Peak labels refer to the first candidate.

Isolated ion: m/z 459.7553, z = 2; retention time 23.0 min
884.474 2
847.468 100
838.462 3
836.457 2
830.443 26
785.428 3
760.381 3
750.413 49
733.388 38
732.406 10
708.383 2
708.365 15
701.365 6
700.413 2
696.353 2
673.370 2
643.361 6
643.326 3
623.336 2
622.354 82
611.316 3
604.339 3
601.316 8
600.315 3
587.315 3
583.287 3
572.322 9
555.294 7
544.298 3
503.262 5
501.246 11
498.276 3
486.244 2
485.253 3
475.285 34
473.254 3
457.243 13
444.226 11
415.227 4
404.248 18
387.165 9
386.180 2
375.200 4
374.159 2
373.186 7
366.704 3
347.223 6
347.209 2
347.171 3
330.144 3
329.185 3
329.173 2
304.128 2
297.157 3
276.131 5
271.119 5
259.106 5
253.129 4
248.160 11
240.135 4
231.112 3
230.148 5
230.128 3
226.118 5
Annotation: 248.160 = y2 | 347.223 = y3 | 404.248 = y4 | 475.285 = y5 | 622.354 = y6 | 750.413 = y7 | 847.468 = y8 | 297.157 = b3 | 444.226 = b4 | 230.148 = y2-H2O | 604.339 = y6-H2O | 732.406 = y7-H2O | 733.388 = y7-NH3 | 366.704 = y7-H2O^2+ | 830.443 = y8-NH3 | 415.227 = y8-H2O^2+ | 226.118 = PQ internal | 347.171 = QFA internal | 373.186 = PQF internal | 375.200 = FAGV internal | 501.246 = PQFAG internal | 600.315 = PQFAGV internal
Ranking:
#1 APQFAGVTK (99%)
Modifications: none; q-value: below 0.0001; Measured neutral mass: 917.496 Da; Residues whose order the peaks leave open: T8-K9

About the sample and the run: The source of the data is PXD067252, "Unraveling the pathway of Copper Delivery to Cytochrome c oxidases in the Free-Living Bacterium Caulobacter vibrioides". Sample: Caulobacter vibrioides NA1000. Experimental condition: strain: NA1000; material: whole cells. Digestion protease: trypsin. Source instrument: timsTOF Pro.